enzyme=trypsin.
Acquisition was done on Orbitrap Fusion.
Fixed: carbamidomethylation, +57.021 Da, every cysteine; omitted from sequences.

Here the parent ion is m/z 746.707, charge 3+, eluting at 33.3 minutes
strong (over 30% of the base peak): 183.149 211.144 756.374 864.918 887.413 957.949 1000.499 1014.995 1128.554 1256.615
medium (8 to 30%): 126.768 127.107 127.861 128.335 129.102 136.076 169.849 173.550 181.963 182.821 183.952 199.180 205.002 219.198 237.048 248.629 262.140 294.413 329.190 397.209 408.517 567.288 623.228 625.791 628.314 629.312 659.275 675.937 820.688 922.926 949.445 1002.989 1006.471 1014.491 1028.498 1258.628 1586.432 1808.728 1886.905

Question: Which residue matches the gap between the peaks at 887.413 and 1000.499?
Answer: The interval measures 113.086 and matches leucine or isoleucine (L/I), residue mass 113.084.

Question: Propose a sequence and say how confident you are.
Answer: LPLADTSFHQQIMQNQNPR (99%)

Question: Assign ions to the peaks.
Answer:
- a2, 183.149
- y7, 887.413
- b2, 211.144
- y16^2, 957.949
- y17^2 13C, 1014.995
- y8, 1000.499
- y6, 756.374
- y9, 1128.554
- y10, 1256.615
- y14^2, 864.918
- y17^2, 1014.491
- y5, 628.314
- int(PLAD), 397.209

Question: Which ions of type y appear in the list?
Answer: y5, y6, y7, y8, y9, y10, y14, y16 and y17.